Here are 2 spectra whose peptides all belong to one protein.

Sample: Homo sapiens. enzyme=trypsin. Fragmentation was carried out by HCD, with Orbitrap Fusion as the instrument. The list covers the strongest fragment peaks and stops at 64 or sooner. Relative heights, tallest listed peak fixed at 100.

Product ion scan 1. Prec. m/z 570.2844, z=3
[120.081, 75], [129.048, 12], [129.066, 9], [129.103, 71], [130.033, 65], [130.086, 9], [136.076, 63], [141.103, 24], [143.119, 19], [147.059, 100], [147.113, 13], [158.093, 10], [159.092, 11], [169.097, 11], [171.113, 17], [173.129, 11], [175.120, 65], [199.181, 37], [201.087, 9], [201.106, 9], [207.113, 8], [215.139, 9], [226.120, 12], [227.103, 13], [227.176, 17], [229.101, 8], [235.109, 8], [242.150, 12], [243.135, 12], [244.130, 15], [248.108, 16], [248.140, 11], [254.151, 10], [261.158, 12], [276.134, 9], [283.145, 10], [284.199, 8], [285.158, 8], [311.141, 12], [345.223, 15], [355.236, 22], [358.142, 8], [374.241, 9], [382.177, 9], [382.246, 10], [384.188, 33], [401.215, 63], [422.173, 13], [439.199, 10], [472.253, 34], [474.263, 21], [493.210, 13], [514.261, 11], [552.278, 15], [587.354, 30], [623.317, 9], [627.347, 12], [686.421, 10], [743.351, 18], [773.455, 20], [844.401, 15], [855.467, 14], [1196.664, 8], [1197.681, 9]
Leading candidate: LLQFYAETC(+71.04)PAPER
Estimated probability: 0.99
Alternative assignments: none close
Annotated peaks: imm F (120.081), y1 (175.120), imm Y (136.076), y3 (401.215), a2 (199.181), y4 (472.253), y3-NH3 (384.188), b3 (355.236), y6 (743.351), b2 (227.176), y7 (844.401), y5-NH3 (552.278), y1-NH3 (158.093), int QFY (439.199), int FYA (382.177), y5++ (285.158)

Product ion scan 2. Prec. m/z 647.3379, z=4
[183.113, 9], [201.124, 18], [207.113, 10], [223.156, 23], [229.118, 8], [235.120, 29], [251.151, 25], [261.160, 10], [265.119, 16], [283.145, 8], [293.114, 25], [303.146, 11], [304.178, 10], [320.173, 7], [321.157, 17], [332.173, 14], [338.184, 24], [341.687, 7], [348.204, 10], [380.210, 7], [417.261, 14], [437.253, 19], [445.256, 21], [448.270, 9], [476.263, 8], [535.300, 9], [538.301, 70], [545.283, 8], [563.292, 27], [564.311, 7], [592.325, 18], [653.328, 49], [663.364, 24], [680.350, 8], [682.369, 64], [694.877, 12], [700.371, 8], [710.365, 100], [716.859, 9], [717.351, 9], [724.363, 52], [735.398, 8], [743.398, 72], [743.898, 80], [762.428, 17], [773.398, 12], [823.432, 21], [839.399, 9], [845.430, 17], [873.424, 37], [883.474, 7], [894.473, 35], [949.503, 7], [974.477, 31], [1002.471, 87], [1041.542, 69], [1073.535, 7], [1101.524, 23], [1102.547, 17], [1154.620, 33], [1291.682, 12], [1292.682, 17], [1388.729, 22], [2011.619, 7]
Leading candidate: YRGVSFYEVPPHLFAVADTVYR
Estimated probability: 0.99
Alternative assignments: none close
Annotated peaks: b6 (710.365), b8 (1002.471), y13++ isotope (743.898), y13++ (743.398), y4 (538.301), y9 (1041.542), a6 (682.369), y6 (724.363), y5 (653.328), b7 (873.424), y8 (894.473), y10 (1154.620), a8 (974.477), int PH (235.120), b5 (563.292), int YE (293.114), int HL (251.151), y2 (338.184), int PPHLFA (663.364), b9 (1101.524), int HL-CO (223.156), y12 (1388.729), int PPHL (445.256), y7 (823.432), y3 (437.253), int TV (201.124), int PPHLF (592.325), y11 isotope (1292.682), a7 (845.430), y2-NH3 (321.157), int YE-CO (265.119), int PPH (332.173), y12++ (694.877), b13++ (773.398), y11 (1291.682), b2-NH3 (303.146), int PHL (348.204), int LF (261.160), a5 (535.300), b12++ (716.859), int TV-H2O (183.113), a4 (448.270), b5-H2O (545.283), b4 (476.263), int EV (229.118), b2 (320.173)

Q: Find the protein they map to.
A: Unconventional myosin-Ic (MYO1C, O00159).

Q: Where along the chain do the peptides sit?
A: YRGVSFYEVPPHLFAVADTVYR (104-125), LLQFYAETCPAPER (153-166).

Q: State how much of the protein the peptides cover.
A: That is 36 of 1063 residues, so 3%.